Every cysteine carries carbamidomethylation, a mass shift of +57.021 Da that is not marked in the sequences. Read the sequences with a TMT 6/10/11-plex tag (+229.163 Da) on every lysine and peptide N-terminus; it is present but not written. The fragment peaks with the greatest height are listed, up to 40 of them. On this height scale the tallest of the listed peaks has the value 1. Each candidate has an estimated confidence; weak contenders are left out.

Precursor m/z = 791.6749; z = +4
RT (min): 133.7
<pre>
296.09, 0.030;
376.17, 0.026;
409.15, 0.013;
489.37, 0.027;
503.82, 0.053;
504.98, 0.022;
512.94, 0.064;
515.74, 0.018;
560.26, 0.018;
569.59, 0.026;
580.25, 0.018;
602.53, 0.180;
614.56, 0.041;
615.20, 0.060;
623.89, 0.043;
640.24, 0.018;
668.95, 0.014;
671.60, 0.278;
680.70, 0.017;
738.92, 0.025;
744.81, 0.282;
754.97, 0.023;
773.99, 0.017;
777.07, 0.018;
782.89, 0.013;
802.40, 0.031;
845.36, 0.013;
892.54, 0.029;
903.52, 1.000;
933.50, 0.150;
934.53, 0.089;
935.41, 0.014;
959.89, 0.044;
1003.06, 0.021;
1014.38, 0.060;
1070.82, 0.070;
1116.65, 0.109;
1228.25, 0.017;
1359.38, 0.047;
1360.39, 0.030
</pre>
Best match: AVASEDMPESLPEAEQLLQQHAAIK, fairly high
Chemical formula: C132[13C]8H229N33[15N]2O45S; Calculated monoisotopic mass: 3162.6637 Da; Precursor mass error: +2.2 ppm; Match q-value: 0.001; From protein: Spectrin beta chain, erythrocytic (Sptb, P15508); Location: 1075-1099; Organism: Mus musculus; Neutral mass: 3162.670 Da; Order not fixed by the main ion series: A1-D6, P8-E9, P12-L17, Q19-A23
Peak assignments: y1+ at 376.17; y2+ at 489.37; y7++ at 512.94; y8++ at 569.59; y14+++ at 602.53; b10++ at 623.89; b11-H2O++ at 671.60; y18+++ at 744.81; b6+ at 802.40; b7+ at 933.50; b7+ isotope at 934.53; y15++ at 959.89; y16++ at 1003.06; b17++ at 1014.38; b18++ at 1070.82

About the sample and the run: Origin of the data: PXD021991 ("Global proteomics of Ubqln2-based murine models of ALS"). Species listed for the study: Homo sapiens and Mus musculus. Conditions of this sample: material: hippocampus; tmt channels: Ubqln2 knockout and wild type littermates mixed; method: TMT10-plex SPS-MS3, Orbitrap Fusion; fraction: 1. For digestion, trypsin was used. Precursor fragmentation: CID. Low-resolution MS/MS; allow 0.5 m/z on fragment masses.